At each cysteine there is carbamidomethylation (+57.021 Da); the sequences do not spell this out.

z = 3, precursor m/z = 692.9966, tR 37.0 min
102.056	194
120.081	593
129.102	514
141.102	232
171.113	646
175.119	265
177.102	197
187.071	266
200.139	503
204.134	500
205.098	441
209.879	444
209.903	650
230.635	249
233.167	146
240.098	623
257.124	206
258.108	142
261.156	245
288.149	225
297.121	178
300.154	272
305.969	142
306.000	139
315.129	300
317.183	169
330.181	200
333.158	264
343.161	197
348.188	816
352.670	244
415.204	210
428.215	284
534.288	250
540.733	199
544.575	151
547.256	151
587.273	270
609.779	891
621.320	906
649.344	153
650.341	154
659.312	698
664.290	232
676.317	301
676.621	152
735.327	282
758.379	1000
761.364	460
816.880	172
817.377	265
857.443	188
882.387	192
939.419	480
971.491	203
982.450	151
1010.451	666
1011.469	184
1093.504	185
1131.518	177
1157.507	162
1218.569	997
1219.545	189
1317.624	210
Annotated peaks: no ion series assigned
Peptide candidates: no peptide assigned
Precursor neutral mass: 2075.968 Da

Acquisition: organism=Clostridioides difficile 630. Spore protein pellets in 8 M urea/100 mM NH4HCO3, sonicated, reduced (TCEP), alkylated (iodoacetamide), digested with Lys-C then trypsin, C18 desalted; nLC-1000 coupled to Q Exactive HF, DDA. Conditions of this sample: strain: 630; material: spores; extract: total spore proteins, urea 8 M. Digestion enzyme: trypsin. Fragmentation: HCD; instrument: Q Exactive HF.